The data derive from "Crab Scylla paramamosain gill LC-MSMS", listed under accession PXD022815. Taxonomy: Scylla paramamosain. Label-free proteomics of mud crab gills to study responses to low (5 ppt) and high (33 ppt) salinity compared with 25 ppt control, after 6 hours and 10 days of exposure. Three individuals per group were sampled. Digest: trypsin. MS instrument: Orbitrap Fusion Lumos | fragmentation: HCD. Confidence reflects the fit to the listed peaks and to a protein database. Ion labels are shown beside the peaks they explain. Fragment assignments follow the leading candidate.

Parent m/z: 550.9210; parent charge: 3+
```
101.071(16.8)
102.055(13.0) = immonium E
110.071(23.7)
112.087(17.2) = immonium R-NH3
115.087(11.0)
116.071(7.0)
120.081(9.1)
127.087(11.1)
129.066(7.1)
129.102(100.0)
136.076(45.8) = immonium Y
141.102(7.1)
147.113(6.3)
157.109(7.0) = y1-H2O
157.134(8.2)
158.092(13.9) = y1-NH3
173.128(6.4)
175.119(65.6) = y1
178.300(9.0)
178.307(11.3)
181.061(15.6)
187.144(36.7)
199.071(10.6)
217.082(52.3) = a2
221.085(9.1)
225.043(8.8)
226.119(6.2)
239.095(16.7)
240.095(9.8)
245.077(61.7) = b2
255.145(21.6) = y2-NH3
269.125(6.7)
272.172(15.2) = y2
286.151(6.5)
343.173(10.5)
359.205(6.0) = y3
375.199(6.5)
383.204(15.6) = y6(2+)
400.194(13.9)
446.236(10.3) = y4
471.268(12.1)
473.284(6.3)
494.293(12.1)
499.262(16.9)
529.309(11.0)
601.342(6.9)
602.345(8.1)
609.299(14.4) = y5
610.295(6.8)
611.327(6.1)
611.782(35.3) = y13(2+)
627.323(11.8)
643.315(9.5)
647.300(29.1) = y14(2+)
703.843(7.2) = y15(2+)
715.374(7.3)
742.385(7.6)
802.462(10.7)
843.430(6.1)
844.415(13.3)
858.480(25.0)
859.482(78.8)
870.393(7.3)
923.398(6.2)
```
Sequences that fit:
1. DELAGGGGGGDRYSSPR	confident
Modified residues: none
Calculated mass: 1649.7394 Da
Mass error: +1.1 ppm
Cleavages seen: 9 of 16
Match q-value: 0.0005
Source protein: RanBP2-type domain-containing protein (O3P69_004915, A0AAW0UFL2)
Organism: Scylla paramamosain
Residues the ladder does not order: D1-E2, G5-D11
Looks chimeric with: RADGVQYTVERAER, charge 3, m/z 550.62; its peaks: b3 343.173, y3 375.199, b4 400.194, b5 499.262, b6 627.323